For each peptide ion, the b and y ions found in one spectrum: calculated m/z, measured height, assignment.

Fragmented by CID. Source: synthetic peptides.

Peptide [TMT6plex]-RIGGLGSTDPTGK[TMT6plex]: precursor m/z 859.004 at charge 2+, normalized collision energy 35
(376.2757 | 2) y1; (386.2713 | 1) b1; (433.2972 | 4) y2; (534.3448 | 2) y3; (543.8089 | 4) b9(2+); (613.3983 | 4) b4; (631.3976 | 96) y4; (746.4246 | 1) y5; (991.5258 | 1) y8; (1086.6105 | 100) b9
(1218.6527 | 1) y11; (1331.7368 | 2) y12; (1341.7324 | 1) b12

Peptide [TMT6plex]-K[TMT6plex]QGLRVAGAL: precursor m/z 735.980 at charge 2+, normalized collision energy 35
(521.3503 | 45) b5(2+); (570.8845 | 20) b6(2+); (586.3671 | 11) y6; (587.4281 | 24) b1; (606.4031 | 31) b7(2+); (634.9138 | 48) b8(2+); (670.4324 | 100) b9(2+); (699.4512 | 4) y7; (715.4867 | 26) b2; (756.4727 | 14) y8
(772.5081 | 4) b3; (884.5312 | 24) y9; (885.5922 | 13) b4; (1041.6934 | 1) b5; (1140.7617 | 1) b6; (1211.7988 | 1) b7

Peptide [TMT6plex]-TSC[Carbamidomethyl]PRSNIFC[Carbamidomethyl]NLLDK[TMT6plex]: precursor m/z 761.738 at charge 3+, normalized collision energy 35
(331.2179 | 5) b1; (376.2757 | 61) y1; (416.2209 | 5) b5(2+); (491.3027 | 18) y2; (496.2758 | 2) y6(2+); (516.7584 | 5) b7(2+); (573.3004 | 9) b8(2+); (578.2806 | 9) b3; (604.3867 | 28) y3; (626.3521 | 4) y8(2+)
(646.8346 | 11) b9(2+); (675.3333 | 4) b4; (683.3735 | 7) y9(2+); (717.4708 | 21) y4; (726.8499 | 60) b10(2+); (783.8713 | 18) b11(2+); (831.5137 | 12) y5; (840.4134 | 25) b12(2+); (853.4665 | 5) y12(2+); (896.9554 | 12) b13(2+)
(918.4665 | 4) b6; (933.4818 | 5) y13(2+); (954.4689 | 100) b14(2+); (976.9978 | 12) y14(2+); (991.5444 | 5) y6; (1032.5094 | 2) b7; (1138.6128 | 4) y7; (1145.5935 | 5) b8; (1292.6619 | 4) b9; (1365.7397 | 5) y9
(1907.9305 | 2) b14

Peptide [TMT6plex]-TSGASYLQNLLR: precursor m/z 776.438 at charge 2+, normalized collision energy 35
(288.2030 | 5) y2; (331.2179 | 38) b1; (401.2871 | 7) y3; (418.2499 | 21) b2; (460.2716 | 2) y7(2+); (475.2714 | 32) b3; (515.3300 | 15) y4; (539.3062 | 9) y9(2+); (546.3085 | 47) b4; (567.8170 | 11) y10(2+)
(611.3329 | 2) y11(2+); (633.3405 | 67) b5; (643.3886 | 25) y5; (756.4727 | 48) y6; (796.4039 | 100) b6; (909.4879 | 86) b7; (919.5359 | 44) y7; (1006.5680 | 59) y8; (1037.5465 | 53) b8; (1077.6051 | 28) y9
(1134.6266 | 60) y10; (1151.5895 | 49) b9; (1221.6586 | 96) y11; (1264.6735 | 44) b10; (1377.7576 | 47) b11

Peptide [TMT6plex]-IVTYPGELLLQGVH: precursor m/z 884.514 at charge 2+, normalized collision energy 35
(312.1666 | 11) y3; (343.2543 | 26) b1; (390.2423 | 1) y7(2+); (440.2252 | 8) y4; (442.3227 | 35) b2; (483.2744 | 3) y9(2+); (543.3704 | 54) b3; (553.3093 | 22) y5; (613.3324 | 5) y11(2+); (666.3933 | 24) y6
(706.4337 | 61) b4; (713.3904 | 3) y13(2+); (779.4774 | 58) y7; (803.4865 | 15) b5; (860.5079 | 11) b6; (908.5200 | 3) y8; (965.5414 | 5) y9; (989.5505 | 59) b7; (1062.5942 | 68) y10; (1102.6345 | 51) b8
(1215.7186 | 86) b9; (1225.6576 | 8) y11; (1326.7052 | 22) y12; (1328.8027 | 81) b10; (1425.7737 | 30) y13; (1456.8613 | 54) b11; (1513.8827 | 27) b12; (1612.9512 | 100) b13

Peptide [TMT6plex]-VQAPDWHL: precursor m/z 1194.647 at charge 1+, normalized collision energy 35
(455.2401 | 4) y3; (457.2972 | 20) b2; (528.3343 | 29) b3; (625.3871 | 2) b4; (667.3198 | 12) y5; (738.3569 | 8) y6; (740.4140 | 100) b5; (866.4155 | 4) y7; (926.4933 | 44) b6; (1063.5522 | 65) b7

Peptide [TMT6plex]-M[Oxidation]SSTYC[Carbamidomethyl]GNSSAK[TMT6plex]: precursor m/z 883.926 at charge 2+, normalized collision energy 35
(376.2757 | 80) y1; (377.2056 | 37) b1; (396.7243 | 7) y6(2+); (447.3128 | 15) y2; (464.2376 | 12) b2; (534.3448 | 39) y3; (551.2697 | 10) b3; (558.2713 | 2) y8(2+); (608.7951 | 17) y9(2+); (621.3769 | 34) y4
(652.3173 | 29) b4; (695.8271 | 12) y11(2+); (735.4199 | 27) y5; (792.4413 | 100) y6; (815.3807 | 63) b5; (952.4719 | 76) y7; (975.4113 | 24) b6; (1032.4327 | 15) b7; (1115.5353 | 51) y8; (1146.4757 | 22) b8
(1216.5830 | 54) y9; (1233.5077 | 15) b9; (1303.6150 | 46) y10; (1320.5398 | 20) b10; (1390.6470 | 59) y11; (1391.5769 | 37) b11

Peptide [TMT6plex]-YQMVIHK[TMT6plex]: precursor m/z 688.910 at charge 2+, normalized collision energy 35
(376.2757 | 92) y1; (393.2336 | 28) b1; (428.7675 | 4) y5(2+); (492.7967 | 5) y6(2+); (501.2756 | 3) b6(2+); (513.3347 | 100) y2; (521.2921 | 41) b2; (626.4187 | 76) y3; (652.3326 | 59) b3; (725.4871 | 29) y4
(751.4010 | 77) b4; (856.5276 | 33) y5; (864.4851 | 90) b5; (984.5862 | 29) y6; (1001.5440 | 51) b6